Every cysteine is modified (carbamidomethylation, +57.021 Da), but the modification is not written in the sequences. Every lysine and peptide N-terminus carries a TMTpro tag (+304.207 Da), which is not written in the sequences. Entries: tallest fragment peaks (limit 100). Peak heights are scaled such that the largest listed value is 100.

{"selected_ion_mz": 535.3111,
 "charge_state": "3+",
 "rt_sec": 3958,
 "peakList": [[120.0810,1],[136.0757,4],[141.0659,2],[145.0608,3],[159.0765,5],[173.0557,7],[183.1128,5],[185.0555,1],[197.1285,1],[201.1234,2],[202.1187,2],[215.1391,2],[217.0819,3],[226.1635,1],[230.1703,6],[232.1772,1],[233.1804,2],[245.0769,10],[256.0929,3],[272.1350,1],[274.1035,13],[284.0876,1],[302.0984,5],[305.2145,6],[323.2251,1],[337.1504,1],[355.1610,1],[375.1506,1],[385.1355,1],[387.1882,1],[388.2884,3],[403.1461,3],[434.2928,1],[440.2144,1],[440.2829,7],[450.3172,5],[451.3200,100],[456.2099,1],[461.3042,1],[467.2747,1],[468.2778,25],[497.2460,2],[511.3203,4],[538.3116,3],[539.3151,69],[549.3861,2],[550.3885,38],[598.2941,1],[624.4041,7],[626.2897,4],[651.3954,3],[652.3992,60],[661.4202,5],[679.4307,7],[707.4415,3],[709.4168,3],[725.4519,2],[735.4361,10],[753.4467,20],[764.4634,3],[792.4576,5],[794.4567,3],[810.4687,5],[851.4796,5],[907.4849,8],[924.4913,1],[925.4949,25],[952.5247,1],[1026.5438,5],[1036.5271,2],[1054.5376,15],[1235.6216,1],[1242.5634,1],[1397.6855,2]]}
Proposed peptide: YALTGDEVK
Assignment confidence: 99%
Modifications: only the fixed ones
Precursor mass error: +0.0 ppm
Backbone bonds with an ion: 8 of 8
Precursor neutral mass: 1602.911 Da
Ions assigned: 451.32 y1, 226.16 y1(2+), 550.39 y2, 679.43 y3, 794.46 y4, 851.48 y5, 952.52 y6, 468.28 b1, 539.32 b2, 652.40 b3, 753.45 b4, 810.47 b5, 925.49 b6, 1054.54 b7, 434.29 y1-17, 661.42 y3-18, 735.44 b4-18, 792.46 b5-18, 907.48 b6-18, 1036.53 b7-18, 440.28 a1, 511.32 a2, 624.40 a3, 725.45 a4, 1026.54 a7, 141.07 internal TG-18, 145.06 internal GD-28, 159.08 internal TG, 173.06 internal GD, 197.13 internal LT-18, 215.14 internal LT, 217.08 internal DE-28, 245.08 internal DE, 256.09 internal TGD-18, 274.10 internal TGD, 284.09 internal GDE-18, 302.10 internal GDE, 387.19 internal LTGD, 403.15 internal TGDE, 136.08 imm Y, 305.21 tag ion

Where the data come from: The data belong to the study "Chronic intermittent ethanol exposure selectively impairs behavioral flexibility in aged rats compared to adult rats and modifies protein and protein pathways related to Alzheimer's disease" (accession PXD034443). The sample analysed here came from Rattus norvegicus. Sample details: material: hippocampus; time: young adult (8 weeks old at start); tmt mix: ethanol gavage and water gavage rats; fraction: 1. Digestion was done with trypsin. Data acquired on Q Exactive HF.